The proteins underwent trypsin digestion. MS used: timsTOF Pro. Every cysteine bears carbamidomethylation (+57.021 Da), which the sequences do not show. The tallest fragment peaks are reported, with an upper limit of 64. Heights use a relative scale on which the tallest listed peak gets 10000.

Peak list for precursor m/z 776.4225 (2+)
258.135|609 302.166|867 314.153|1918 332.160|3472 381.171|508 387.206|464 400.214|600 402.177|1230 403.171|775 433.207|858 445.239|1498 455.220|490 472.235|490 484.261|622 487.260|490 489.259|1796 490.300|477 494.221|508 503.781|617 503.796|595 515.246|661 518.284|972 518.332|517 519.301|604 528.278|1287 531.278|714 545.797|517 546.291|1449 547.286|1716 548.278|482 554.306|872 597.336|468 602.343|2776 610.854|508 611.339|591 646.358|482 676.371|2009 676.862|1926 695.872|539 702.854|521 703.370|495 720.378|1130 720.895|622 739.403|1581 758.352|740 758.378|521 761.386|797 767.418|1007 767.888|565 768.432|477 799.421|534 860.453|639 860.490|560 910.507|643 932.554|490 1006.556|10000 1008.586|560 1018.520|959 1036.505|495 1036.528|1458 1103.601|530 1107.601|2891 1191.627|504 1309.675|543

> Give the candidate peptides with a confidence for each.
LSMLTPGIHLQDVK [0.99]

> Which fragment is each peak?
1006.56 (y9), 332.16 (b3), 1107.60 (y10), 602.34 (y5), 676.37 (y12 2+), 314.15 (b3-H2O), 489.26 (y4), 739.40 (y6), 445.24 (b4), 546.29 (b5), 528.28 (b5-H2O), 767.42 (parent-H2O 2+), 554.31 (y10 2+), 433.21 (internal SMLT), 503.78 (y9 2+), 545.80 (y10-NH3 2+), 703.37 (b13 2+), 472.24 (y4-NH3), 646.36 (internal PGIHLQ)